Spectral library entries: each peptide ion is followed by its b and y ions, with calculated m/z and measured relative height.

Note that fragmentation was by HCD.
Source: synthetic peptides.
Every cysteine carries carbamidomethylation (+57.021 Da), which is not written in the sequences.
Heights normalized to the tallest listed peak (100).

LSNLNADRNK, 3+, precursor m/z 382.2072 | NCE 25
[516.265, 100] (y(9) 2+),
[472.749, 32] (y(8) 2+),
[717.364, 20] (y(6)),
[415.728, 14] (y(7) 2+),
[603.321, 11] (y(5)),
[201.123, 9] (b(2)),
[359.186, 5] (y(6) 2+),
[417.257, 5] (y(3)),
[315.166, 4] (b(3)),
[532.284, 4] (y(4)),
[830.448, 4] (y(7)),
[147.113, 3] (y(1)),
[302.164, 1] (y(5) 2+)

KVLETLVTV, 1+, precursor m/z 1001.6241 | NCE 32
[783.497, 100] (b(7)),
[684.429, 70] (b(6)),
[571.345, 28] (b(5)),
[884.545, 28] (b(8)),
[470.297, 23] (b(4)),
[341.255, 14] (b(3)),
[228.171, 5] (b(2)),
[219.134, 4] (y(2))

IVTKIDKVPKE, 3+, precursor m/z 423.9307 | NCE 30
[373.208, 100] (y(3)),
[529.316, 90] (y(9) 2+),
[578.850, 57] (y(10) 2+),
[828.483, 42] (y(7)),
[478.792, 37] (y(8) 2+),
[715.398, 26] (y(6)),
[213.160, 20] (b(2)),
[148.060, 16] (y(1)),
[276.155, 13] (y(2)),
[472.277, 10] (y(4)),
[600.372, 9] (y(5)),
[442.302, 8] (b(4)),
[956.578, 8] (y(8)),
[670.413, 4] (b(6)),
[187.108, 3] (y(3) 2+)

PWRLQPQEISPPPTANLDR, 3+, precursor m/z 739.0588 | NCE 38
[883.463, 100] (y(8)),
[786.410, 95] (y(7)),
[681.383, 94] (b(5)),
[980.516, 94] (y(9)),
[442.235, 77] (y(8) 2+),
[1035.537, 65] (b(8)),
[1067.548, 40] (y(10)),
[175.119, 39] (y(1)),
[393.709, 29] (y(7) 2+),
[518.272, 28] (b(8) 2+),
[440.240, 27] (b(3)),
[453.751, 23] (b(7) 2+),
[689.358, 22] (y(6)),
[906.494, 21] (b(7)),
[490.762, 18] (y(9) 2+),
[588.310, 14] (y(5)),
[1235.653, 14] (b(10)),
[341.195, 13] (b(5) 2+),
[389.722, 13] (b(6) 2+),
[553.325, 13] (b(4)),
[1180.632, 10] (y(11)),
[284.139, 7] (b(2)),
[517.273, 6] (y(4)),
[290.146, 4] (y(2)),
[1148.621, 4] (b(9)),
[778.436, 3] (b(6))

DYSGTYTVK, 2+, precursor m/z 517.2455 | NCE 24
[755.393, 100] (y(7)),
[279.098, 24] (b(2)),
[668.361, 24] (y(6)),
[366.130, 4] (b(3)),
[147.113, 3] (y(1)),
[510.292, 3] (y(4)),
[611.340, 3] (y(5)),
[246.181, 2] (y(2)),
[347.229, 2] (y(3)),
[459.732, 2] (y(8) 2+)

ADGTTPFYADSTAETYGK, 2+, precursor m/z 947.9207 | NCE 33
[1449.653, 100] (y(13)),
[1042.469, 77] (y(10)),
[1205.532, 62] (y(11)),
[971.432, 50] (y(9)),
[856.405, 43] (y(8)),
[468.245, 36] (y(4)),
[725.330, 34] (y(13) 2+),
[367.198, 28] (y(3)),
[204.134, 27] (y(2)),
[668.325, 24] (y(6)),
[597.288, 21] (y(5)),
[187.071, 19] (b(2)),
[1352.600, 19] (y(12)),
[769.373, 17] (y(7)),
[244.093, 14] (b(3)),
[345.140, 11] (b(4)),
[775.854, 10] (y(14) 2+),
[446.188, 8] (b(5)),
[853.373, 7] (b(8)),
[1550.701, 5] (y(14)),
[147.113, 3] (y(1)),
[690.309, 2] (b(7))

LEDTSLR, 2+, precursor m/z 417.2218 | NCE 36
[175.119, 100] (y(1)),
[591.310, 97] (y(5)),
[476.283, 89] (y(4)),
[720.352, 65] (y(6)),
[243.134, 19] (b(2)),
[375.235, 15] (y(3)),
[288.203, 10] (y(2))